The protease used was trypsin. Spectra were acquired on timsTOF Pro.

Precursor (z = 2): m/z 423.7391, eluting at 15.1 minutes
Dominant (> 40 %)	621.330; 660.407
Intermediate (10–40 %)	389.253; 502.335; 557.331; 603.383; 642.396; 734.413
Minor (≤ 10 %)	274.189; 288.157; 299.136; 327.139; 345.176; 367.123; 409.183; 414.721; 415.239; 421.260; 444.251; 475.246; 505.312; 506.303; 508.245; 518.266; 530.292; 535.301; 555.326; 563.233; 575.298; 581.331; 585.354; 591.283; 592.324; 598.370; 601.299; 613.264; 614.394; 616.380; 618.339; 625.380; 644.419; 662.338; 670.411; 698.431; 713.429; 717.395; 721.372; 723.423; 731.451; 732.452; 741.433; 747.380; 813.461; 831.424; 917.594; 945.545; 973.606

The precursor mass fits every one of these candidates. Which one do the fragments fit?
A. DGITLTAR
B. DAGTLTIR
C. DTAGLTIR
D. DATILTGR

The answer is B.

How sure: 98%
Annotated peaks:
m/z 389.25: y3
m/z 502.34: y4
m/z 603.38: y5
m/z 642.40: y6-H2O
m/z 660.41: y6
m/z 713.43: y7-H2O
m/z 731.45: y7